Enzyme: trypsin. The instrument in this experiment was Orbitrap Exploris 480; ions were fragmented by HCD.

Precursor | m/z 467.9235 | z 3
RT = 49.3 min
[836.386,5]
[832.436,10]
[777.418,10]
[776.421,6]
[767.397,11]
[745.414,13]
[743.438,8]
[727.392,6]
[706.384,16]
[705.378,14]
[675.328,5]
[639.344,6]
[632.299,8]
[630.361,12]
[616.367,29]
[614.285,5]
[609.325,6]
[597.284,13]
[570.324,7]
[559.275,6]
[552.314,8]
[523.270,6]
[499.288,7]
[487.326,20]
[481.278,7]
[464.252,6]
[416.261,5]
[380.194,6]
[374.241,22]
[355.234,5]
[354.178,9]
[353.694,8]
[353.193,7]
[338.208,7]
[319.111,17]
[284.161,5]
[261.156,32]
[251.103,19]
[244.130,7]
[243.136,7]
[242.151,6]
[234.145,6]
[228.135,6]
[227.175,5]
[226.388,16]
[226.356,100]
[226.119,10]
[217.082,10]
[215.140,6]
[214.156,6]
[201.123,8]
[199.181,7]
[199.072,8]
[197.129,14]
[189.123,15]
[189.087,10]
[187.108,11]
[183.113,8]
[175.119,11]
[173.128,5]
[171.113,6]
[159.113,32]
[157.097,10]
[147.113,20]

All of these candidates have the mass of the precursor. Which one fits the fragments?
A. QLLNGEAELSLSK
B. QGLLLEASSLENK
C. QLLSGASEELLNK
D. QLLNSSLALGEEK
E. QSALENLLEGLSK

Choose C, QLLSGASEELLNK.

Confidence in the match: firm, 99%
Fragment matches: y1 at 147.113, a2 at 214.156, b2 at 242.151, y2-NH3 at 244.130, y2 at 261.156, b3-NH3 at 338.208, b3 at 355.234, y3 at 374.241, b5-H2O at 481.278, y4 at 487.326, b5 at 499.288, b6-H2O at 552.314, b6 at 570.324, y5 at 616.367, b7-H2O at 639.344, y6-H2O at 727.392, y6 at 745.414, y7 at 832.436